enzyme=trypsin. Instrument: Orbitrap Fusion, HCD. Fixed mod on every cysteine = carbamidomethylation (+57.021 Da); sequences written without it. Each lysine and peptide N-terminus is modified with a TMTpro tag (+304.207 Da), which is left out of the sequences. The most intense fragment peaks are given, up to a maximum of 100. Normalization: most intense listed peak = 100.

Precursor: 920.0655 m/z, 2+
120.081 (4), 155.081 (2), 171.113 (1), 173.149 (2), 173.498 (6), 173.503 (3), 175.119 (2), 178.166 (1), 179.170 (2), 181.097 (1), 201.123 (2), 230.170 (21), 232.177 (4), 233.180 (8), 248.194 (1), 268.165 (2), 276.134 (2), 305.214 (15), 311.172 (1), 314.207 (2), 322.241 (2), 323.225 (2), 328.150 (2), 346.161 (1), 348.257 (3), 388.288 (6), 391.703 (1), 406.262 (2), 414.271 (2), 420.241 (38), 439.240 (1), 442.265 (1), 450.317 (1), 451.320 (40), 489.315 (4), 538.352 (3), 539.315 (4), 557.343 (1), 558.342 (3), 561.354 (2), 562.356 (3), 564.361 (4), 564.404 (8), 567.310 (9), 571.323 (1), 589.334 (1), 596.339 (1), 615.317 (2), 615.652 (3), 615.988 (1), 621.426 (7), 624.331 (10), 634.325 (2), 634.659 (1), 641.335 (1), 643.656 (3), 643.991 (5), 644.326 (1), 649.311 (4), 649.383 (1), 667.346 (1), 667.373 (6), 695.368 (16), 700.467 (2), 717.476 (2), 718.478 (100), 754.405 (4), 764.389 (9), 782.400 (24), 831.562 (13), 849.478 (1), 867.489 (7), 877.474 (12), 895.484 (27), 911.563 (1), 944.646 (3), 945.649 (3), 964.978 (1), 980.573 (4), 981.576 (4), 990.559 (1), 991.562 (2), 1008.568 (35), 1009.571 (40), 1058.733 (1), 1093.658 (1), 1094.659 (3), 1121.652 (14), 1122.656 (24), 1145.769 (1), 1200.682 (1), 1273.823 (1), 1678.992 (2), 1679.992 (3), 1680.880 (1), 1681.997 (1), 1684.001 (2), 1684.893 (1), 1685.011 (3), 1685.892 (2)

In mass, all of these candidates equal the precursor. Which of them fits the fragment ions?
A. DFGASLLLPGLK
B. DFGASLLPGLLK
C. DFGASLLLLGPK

A, i.e. DFGASLLLPGLK.

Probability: 0.99
Identified fragments: y1 = 451.320; y2 = 564.404; y3 = 621.426; y4 = 718.478; y5 = 831.562; y6 = 944.646; b1 = 420.241; b2 = 567.310; b3 = 624.331; b4 = 695.368; b5 = 782.400; b6 = 895.484; b7 = 1008.568; b8 = 1121.652; y4-18 = 700.467; b5-18 = 764.389; b6-18 = 877.474; b7-18 = 990.559; a2 = 539.315; a3 = 596.339; a4 = 667.373; a5 = 754.405; a6 = 867.489; a7 = 980.573; a8 = 1093.658; int. PG = 155.081; int. GL = 171.113; int. SL = 201.123; int. LPG = 268.165; int. FGA = 276.134; int. SLL = 314.207; imm(F) = 120.081; intact tag = 305.214; y6 M+1 = 945.649; a7 M+1 = 981.576; b7 M+1 = 1009.571